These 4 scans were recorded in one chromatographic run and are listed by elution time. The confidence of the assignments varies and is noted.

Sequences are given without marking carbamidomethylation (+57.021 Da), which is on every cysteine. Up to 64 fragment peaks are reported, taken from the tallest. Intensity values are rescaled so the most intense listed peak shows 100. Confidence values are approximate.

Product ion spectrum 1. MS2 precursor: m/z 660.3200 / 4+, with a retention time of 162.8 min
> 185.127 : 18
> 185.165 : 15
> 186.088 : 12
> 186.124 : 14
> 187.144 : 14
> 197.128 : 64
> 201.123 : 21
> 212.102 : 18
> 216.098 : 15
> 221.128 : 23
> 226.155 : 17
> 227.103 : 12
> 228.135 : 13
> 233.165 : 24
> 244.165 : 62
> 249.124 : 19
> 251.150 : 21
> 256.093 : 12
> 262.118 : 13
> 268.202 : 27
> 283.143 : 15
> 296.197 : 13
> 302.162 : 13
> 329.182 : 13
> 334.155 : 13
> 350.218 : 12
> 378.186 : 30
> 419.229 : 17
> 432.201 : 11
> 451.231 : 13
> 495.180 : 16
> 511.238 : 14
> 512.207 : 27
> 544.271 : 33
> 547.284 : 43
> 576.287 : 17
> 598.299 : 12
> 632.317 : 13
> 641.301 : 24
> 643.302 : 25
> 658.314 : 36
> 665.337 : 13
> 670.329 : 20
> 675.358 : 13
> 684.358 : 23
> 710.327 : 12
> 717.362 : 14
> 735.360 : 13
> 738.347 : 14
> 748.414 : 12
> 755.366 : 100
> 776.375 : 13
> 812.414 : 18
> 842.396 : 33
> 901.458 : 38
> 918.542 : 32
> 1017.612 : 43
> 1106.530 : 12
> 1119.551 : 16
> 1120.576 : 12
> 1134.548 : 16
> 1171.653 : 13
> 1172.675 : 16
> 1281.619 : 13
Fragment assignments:
226.155: y_2-H2O
244.165: y_2
262.118: b_2
329.182: int TNL
378.186: y_8++
511.238: b_10++
512.207: int PNGGGE
544.271: y_6
641.301: b_12++
658.314: y_7
670.329: y_13-NH3++
738.347: y_8-NH3
755.366: y_8
842.396: y_9
1134.548: b_11
1281.619: b_12
Top candidate: FNGGGHINHSIFWTNLSPNGGGEPK isolated at M+1
Confidence in the match: 0.80
Could also be: FNGGGHINHSIFWTN(+0.98)LSPNGGGEPK (prob. 0.05)
Measured neutral mass: 2637.251 Da (M+1 peak)

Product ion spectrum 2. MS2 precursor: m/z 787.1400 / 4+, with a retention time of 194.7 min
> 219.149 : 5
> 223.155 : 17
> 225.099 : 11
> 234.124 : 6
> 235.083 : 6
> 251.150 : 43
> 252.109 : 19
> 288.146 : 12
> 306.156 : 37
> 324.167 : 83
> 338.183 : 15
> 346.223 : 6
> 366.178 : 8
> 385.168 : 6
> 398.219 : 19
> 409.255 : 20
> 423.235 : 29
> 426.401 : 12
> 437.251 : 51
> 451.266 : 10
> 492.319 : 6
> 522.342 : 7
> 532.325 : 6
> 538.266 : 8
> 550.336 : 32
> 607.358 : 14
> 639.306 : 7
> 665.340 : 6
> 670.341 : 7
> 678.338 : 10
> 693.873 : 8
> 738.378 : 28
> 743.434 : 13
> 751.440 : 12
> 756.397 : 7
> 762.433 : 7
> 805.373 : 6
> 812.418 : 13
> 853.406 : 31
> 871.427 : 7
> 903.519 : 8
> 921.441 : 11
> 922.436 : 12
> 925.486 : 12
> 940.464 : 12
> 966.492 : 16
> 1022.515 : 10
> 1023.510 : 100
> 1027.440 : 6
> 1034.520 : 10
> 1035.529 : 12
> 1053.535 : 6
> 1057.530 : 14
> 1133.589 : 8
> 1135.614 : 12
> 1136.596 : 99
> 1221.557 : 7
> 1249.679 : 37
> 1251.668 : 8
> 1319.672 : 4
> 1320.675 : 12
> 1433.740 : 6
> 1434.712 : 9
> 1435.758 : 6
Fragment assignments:
306.156: int VSH-H2O
324.167: int VSH
338.183: int SHL
423.235: y_3
437.251: int VSHL
451.266: int SHLL
538.266: y_4
639.306: y_5
693.873: y_12++
738.378: y_6
853.406: y_7
966.492: y_8
1023.510: y_9
1136.596: y_10
1249.679: y_11
Top candidate: NTDQASMPDNTAAQKVSHLLGIN(+0.98)VTDFTR
Confidence in the match: 0.90
Could also be: none close
Chemical formula: C132H213N39O48S
Calculated mass: 3144.5146 Da
Measured neutral mass: 3144.531 Da

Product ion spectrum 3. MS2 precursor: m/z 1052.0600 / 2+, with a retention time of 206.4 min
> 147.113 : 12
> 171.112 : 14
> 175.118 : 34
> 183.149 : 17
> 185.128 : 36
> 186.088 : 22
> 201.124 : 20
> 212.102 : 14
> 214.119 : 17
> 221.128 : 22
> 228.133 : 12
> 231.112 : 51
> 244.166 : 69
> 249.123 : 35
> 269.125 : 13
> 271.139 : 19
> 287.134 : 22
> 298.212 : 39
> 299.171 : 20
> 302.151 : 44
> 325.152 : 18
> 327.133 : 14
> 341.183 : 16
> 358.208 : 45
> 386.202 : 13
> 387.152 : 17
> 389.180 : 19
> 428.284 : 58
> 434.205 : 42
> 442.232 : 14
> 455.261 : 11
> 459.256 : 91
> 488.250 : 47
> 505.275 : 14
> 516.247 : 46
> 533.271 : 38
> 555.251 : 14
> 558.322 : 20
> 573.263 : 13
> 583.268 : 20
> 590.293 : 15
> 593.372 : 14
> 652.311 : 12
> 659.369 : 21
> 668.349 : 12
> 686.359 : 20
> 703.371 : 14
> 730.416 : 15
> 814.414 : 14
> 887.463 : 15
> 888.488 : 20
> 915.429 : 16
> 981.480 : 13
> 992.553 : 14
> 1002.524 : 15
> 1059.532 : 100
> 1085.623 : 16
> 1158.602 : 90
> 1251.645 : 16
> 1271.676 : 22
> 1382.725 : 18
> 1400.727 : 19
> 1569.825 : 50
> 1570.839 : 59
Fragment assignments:
147.113: y_1
171.112: int GI
186.088: int AN
201.124: int TV
212.102: int NP
214.119: int NV
221.128: a_2
231.112: b_2-H2O
244.166: y_2
249.123: b_2
269.125: int TAN-H2O
271.139: int NVG
287.134: int TAN
299.171: int GIQ
302.151: b_3-H2O
341.183: y_3-NH3
358.208: y_3
386.202: int TANV
387.152: int VGDD
434.205: b_4
442.232: y_4-NH3
459.256: y_4
505.275: a_5
516.247: b_5-NH3
533.271: b_5
558.322: y_5
573.263: b_6-NH3
590.293: b_6
659.369: y_6
686.359: b_7-NH3
703.371: b_7
814.414: b_8-NH3
1002.524: y_9
1059.532: y_10
1158.602: y_11
1271.676: y_12
1382.725: y_13-NH3
Top candidate: FTANVGIQIVGDDLTVTNPK isolated at M+1
Confidence in the match: 0.70
Could also be: FTANVGIQ(+0.98)IVGDDLTVTNPK (prob. 0.20)
Measured neutral mass: 2102.105 Da (M+1 peak)

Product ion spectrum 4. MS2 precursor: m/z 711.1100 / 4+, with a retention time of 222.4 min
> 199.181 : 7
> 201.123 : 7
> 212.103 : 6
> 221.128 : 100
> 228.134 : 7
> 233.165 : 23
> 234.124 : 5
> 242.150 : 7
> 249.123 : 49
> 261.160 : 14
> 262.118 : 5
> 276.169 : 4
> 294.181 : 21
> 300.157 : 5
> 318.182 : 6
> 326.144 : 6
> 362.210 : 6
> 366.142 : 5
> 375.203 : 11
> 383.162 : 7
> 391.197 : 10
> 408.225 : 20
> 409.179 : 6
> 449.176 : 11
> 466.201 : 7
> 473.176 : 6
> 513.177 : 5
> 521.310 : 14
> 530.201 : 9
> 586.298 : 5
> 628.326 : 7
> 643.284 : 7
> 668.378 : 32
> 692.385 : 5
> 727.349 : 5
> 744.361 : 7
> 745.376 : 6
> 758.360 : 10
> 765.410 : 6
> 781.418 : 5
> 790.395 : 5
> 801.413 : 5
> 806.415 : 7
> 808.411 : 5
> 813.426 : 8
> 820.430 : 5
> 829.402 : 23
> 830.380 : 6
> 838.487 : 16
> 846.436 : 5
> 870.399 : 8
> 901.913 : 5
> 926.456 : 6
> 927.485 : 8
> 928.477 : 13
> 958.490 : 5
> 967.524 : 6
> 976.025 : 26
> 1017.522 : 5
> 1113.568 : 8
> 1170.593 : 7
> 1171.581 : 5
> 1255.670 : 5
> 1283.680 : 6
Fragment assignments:
212.103: int GPG
221.128: a_2
228.134: int LN
234.124: int NF-CO
249.123: b_2
261.160: y_4++
262.118: int NF
276.169: y_2-H2O
294.181: y_2
318.182: int FIG
326.144: int PGGN
362.210: b_3
375.203: int FLN
391.197: y_3-NH3
408.225: y_3
521.310: y_4
668.378: y_5
727.349: b_8-NH3
744.361: b_8
808.411: y_22+++
838.487: y_7
967.524: y_17-NH3++
976.025: y_17++
Top candidate: TFIGPGGNM(+15.99)PGYLRPETAQGIFLNFK
Confidence in the match: 0.90
Could also be: none close
Chemical formula: C131H197N33O36S
Calculated mass: 2840.4320 Da
Measured neutral mass: 2840.411 Da

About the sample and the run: Species: Homo sapiens. Sample details: material: eutopic endometrial stromal cells; clinical group: control (no endometriosis); method: SILAC spike-in standard, Q Exactive LC-MS/MS. Proteins were proteolysed with trypsin. MS/MS fragmentation: HCD.